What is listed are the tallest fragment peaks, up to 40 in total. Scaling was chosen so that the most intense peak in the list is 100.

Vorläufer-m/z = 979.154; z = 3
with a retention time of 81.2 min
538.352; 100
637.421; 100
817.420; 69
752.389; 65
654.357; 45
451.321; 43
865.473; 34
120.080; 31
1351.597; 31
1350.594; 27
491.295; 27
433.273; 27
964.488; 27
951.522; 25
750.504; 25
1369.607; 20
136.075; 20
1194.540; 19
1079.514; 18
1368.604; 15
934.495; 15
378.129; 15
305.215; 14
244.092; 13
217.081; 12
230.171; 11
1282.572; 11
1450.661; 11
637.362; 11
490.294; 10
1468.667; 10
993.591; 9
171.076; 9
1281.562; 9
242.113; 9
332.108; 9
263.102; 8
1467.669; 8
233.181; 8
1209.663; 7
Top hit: (tmtpro)-WYYFDDSSVSTASEDQIVSK(tmtpro) (confidence 0.99)
Molecular formula: C120[13C]14H197N25[15N]4O44; Calculated mass: 2934.4420 Da; Backbone bonds with an ion: 15 of 19; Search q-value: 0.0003; Source protein: Ubiquitin carboxyl-terminal hydrolase 15 (USP15, Q9Y4E8); Species: Homo sapiens; Observed mass: 2934.440 Da
What each peak is:
- 120.080: immonium F
- 136.075: immonium Y
- 217.081: int SE
- 244.092: int DQ
- 263.102: int FD
- 305.215: intact tag
- 332.108: int SED
- 378.129: int FDD
- 451.321: y1
- 491.295: b1
- 538.352: y2
- 637.421: y3
- 654.357: b2
- 750.504: y4
- 817.420: b3
- 964.488: b4
- 993.591: y6
- 1079.514: b5
- 1194.540: b6
- 1209.663: y8
- 1281.562: b7
- 1282.572: b7 13C
- 1350.594: b8-H2O
- 1351.597: b8-H2O 13C
- 1368.604: b8
- 1369.607: b8 13C
- 1467.669: b9
- 1468.667: b9 13C

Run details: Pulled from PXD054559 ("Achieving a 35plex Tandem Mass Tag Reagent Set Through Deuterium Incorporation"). Sample species: Homo sapiens. Sample conditions: material: cells. The digestion used trypsin. Fragmentation by HCD.